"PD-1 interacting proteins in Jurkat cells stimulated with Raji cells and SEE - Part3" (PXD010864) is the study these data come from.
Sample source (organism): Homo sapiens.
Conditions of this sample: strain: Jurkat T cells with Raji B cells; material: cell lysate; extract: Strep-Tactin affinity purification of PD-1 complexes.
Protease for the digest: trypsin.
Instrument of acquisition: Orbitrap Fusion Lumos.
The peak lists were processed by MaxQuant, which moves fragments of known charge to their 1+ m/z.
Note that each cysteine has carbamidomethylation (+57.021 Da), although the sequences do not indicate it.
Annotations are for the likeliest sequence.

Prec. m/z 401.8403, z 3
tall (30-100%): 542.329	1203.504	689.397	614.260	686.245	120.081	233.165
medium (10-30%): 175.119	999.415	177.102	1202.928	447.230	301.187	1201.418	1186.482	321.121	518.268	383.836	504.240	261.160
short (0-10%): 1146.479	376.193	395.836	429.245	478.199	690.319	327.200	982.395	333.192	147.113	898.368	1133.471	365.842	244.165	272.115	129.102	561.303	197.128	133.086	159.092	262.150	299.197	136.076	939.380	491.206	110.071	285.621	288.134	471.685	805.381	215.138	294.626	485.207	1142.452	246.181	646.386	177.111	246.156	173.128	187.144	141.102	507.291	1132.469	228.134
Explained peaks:
1203.504 prec
686.245 b6
120.081 Imm-F
175.119 y1
999.415 y9
177.102 a2
447.230 y4
518.268 y5
1146.479 y10
376.193 y3
395.836 prec-H2O 3+
982.395 y9-NH3
898.368 y8
262.150 y2
491.206 y9-H2O 2+
288.134 b3-H2O
ID: GFTLNDAANSR with a calcium ion in place of two protons (+37.947 Da); the site is not settled
ID confidence: probable
From protein: Leucine-rich PPR motif-containing protein, mitochondrial (LRPPRC, P42704)
Taxon: Homo sapiens